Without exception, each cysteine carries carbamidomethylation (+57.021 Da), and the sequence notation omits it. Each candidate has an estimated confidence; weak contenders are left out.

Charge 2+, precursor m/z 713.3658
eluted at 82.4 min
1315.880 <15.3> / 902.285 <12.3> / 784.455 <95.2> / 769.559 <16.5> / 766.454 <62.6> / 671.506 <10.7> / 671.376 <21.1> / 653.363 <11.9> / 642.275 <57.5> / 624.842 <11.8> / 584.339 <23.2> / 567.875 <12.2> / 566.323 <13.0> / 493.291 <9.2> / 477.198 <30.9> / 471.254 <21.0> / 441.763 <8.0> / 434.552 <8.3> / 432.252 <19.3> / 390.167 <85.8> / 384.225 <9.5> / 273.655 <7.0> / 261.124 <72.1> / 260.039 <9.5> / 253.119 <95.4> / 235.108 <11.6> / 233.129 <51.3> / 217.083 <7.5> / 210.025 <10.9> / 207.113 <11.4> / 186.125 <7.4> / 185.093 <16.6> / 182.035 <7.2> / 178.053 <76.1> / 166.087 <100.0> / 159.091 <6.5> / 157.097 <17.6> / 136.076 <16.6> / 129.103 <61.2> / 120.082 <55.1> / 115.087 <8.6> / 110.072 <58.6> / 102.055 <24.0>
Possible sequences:
  SPSAKLSIPYESF - 0.99
Chemical formula: C66H100N14O21; Calculated monoisotopic mass: 1424.7187 Da; Intensity explained: 71%; Backbone bonds with an ion: 7 of 12; Protein's organism: Mus musculus; Observed mass: 1424.717 Da; Residues whose order the peaks leave open: S1-P2, S3-K5, P9-E11
Assignments:
102.055 → Imm-E
120.082 → Imm-F
136.076 → Imm-Y
157.097 → a2
166.087 → y1
185.093 → b2
217.083 → int. ES
233.129 → int. PY-CO
235.108 → y2-H2O
253.119 → y2
261.124 → int. PY
384.225 → b8-NH3++
390.167 → int. PYE
432.252 → b9-H2O++
471.254 → b5
477.198 → int. PYES
566.323 → b6-H2O
584.339 → b6
642.275 → y5
653.363 → b7-H2O
671.376 → b7
766.454 → b8-H2O
784.455 → b8

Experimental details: organism=Mus musculus. No protease was used to prepare these peptides. Spectrometer: Q Exactive.